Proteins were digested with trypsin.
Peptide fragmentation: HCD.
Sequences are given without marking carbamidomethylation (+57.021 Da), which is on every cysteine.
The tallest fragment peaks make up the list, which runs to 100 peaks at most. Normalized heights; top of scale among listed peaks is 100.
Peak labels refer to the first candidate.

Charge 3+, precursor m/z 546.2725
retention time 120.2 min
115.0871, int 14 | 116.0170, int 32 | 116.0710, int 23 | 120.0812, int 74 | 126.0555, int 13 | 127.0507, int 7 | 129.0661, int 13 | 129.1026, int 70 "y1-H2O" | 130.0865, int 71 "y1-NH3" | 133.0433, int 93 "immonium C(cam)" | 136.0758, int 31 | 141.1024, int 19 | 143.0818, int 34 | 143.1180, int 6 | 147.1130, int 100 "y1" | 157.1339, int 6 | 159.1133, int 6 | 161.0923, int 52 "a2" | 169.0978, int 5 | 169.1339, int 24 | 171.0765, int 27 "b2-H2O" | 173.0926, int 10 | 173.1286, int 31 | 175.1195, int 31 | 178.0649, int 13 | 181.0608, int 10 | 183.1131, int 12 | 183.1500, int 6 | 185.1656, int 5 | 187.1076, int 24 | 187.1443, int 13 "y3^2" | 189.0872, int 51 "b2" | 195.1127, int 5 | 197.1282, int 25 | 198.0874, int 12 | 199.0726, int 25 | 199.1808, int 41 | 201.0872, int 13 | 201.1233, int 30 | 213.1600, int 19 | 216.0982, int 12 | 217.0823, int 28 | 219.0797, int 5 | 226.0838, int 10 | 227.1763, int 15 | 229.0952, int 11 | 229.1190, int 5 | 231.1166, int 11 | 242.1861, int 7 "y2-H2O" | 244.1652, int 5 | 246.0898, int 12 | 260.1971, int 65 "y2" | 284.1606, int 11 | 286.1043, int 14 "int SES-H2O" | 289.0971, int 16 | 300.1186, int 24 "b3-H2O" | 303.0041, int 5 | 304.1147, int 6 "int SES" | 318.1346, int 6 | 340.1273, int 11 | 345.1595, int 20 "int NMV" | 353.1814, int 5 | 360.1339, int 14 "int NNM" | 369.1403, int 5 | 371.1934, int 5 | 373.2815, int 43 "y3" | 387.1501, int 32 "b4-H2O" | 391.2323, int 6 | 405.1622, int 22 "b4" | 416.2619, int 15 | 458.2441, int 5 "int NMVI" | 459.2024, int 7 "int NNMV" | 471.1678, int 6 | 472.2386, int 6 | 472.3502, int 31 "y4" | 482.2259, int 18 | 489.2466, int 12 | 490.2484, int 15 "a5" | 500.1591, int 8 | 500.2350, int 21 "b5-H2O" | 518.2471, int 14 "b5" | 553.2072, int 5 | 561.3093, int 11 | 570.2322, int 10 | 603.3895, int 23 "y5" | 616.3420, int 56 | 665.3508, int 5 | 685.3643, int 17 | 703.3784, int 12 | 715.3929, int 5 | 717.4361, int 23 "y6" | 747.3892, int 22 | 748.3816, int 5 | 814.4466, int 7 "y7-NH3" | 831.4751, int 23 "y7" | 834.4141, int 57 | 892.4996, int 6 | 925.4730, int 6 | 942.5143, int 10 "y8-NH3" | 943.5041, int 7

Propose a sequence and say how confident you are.
1. TSESLCQNNMVILK (secure)

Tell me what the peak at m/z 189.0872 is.
The peak at m/z 189.0872 is the ion b2, which here means the first 2 residues (TS), charge 1+.